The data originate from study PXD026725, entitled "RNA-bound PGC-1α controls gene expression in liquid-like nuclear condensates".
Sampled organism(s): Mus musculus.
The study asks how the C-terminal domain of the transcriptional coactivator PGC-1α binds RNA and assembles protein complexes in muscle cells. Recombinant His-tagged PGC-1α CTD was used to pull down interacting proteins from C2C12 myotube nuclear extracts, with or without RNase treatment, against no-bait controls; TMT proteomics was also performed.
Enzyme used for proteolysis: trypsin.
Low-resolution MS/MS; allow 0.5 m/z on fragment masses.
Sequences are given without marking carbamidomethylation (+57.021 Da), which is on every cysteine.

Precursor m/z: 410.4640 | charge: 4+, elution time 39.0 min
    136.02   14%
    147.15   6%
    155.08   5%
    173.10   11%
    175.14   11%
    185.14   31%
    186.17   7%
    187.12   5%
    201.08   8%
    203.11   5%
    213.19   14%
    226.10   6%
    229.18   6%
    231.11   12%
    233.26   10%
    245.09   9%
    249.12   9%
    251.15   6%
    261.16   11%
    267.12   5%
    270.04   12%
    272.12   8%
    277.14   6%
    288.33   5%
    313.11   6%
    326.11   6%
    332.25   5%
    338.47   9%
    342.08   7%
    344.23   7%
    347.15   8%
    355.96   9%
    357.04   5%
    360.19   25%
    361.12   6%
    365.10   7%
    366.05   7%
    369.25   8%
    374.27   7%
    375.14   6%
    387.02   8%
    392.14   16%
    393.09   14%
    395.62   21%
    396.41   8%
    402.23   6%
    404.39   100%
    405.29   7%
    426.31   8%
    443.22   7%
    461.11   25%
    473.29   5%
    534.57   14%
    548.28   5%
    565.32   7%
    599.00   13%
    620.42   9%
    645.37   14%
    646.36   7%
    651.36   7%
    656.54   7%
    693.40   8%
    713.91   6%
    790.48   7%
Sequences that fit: {"VIDDEFLPQRGHGR": 0.99}
Modifications: none
Monoisotopic mass: 1637.8274 Da
Mass error: -0.3 ppm
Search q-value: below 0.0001
From protein: Microtubule-associated protein (Map4, A0A0G2JFH2)
Residues: 108-121
Stretches of unproven order: V1-I2, Q9-R10, H12-G13
Peak assignments: y1 at 175.14, y3 at 369.25, y4 at 426.31, y6 2+ at 355.96, y7 2+ at 404.39, y7 3+ at 270.04, y8 2+ at 461.11, y9 2+ at 534.57, y11 2+ at 656.54, y12 2+ at 713.91, b2 at 213.19, b4 at 443.22, y5-NH3 at 565.32, y6-NH3 at 693.40, a2 at 185.14